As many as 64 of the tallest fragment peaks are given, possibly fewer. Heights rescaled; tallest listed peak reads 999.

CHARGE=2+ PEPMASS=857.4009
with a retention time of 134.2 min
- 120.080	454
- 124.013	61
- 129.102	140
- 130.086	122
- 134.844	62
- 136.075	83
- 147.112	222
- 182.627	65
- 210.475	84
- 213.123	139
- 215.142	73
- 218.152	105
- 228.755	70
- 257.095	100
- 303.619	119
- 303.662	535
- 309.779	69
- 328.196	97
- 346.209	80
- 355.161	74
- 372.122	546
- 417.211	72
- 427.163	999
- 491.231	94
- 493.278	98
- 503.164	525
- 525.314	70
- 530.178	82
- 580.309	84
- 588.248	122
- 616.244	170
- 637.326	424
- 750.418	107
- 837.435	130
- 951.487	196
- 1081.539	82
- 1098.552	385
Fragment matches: 147.112 y1, 218.152 y2, 346.209 y3, 493.278 y4, 580.309 y5, 637.326 y6, 750.418 y7, 837.435 y8, 951.487 y9, 1098.552 y10, 257.095 b2, 372.122 b3, 503.164 b4, 616.244 b5, 129.102 y1-H2O, 130.086 y1-NH3, 328.196 y3-H2O, 1081.539 y10-NH3, 588.248 a5, 120.080 Imm-F
What it could be: {"C(pyrocam)LDMIFNSIGSFQAK": "75%", "something unlisted": "25%"}

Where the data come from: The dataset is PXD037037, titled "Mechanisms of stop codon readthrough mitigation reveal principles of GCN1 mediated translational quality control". Organisms in this study: Caenorhabditis elegans and Homo sapiens. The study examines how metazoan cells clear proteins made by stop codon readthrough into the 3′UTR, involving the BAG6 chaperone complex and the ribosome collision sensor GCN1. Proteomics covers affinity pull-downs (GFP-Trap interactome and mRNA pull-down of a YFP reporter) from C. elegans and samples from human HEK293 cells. Digestion enzyme: trypsin. Spectra from Q Exactive HF, fragmentation method HCD.